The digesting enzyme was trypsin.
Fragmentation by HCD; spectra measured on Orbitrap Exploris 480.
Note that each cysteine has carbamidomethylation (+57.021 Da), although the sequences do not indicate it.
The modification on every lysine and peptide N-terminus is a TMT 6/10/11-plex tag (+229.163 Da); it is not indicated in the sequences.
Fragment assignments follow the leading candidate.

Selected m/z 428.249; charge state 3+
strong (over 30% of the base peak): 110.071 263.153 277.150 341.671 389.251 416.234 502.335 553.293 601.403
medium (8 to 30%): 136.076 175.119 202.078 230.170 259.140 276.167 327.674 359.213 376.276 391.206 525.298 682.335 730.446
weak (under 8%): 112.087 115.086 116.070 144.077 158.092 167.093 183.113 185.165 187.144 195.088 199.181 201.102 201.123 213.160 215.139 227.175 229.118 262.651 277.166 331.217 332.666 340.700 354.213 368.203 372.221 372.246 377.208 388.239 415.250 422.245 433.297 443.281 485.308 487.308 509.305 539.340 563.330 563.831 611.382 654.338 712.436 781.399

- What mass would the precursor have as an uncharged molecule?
  The expression (m/z − 1.00728) × 3 evaluates to 1281.725 Da.

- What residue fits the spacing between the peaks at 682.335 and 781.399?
  Spacing 99.064 -> valine (V), residue mass 99.068.

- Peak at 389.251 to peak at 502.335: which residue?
  With a residue mass of 113.084, leucine or isoleucine (L/I) matches the gap of 113.084.

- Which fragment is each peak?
  b3++ (277.150); b4++ (341.671); imm(H) (110.071); y4 (502.335); b3 (553.293); b2 (416.234); y5 (601.403); y3 (389.251); y1 (175.119); y6 (730.446); b4 (682.335); a3 (525.298); y2-NH3 (259.140); intact tag (230.170); b5++ (391.206); y2 (276.167); b1 (359.213); y3-NH3 (372.221); internal EV-CO (201.123); precursor-H2O+++ (422.245); y1-NH3 (158.092); internal VI-CO (185.165); y6-H2O (712.436); a4 (654.338); internal LT (215.139); a2 (388.239); internal VI (213.160); internal IL-CO (199.181); internal EV (229.118); b5 (781.399); internal IL (227.175); y4-NH3 (485.308); b4-H2O++ (332.666); imm(R-NH3) (112.087); a1 (331.217); internal GH (195.088); internal GH-CO (167.093); internal LT-CO (187.144)

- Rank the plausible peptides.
  EGHEVILTR
Probability: 99%

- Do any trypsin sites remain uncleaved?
  There are none.

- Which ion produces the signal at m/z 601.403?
  m/z 601.403: y5, the last 5 residues (VILTR), charge 1+.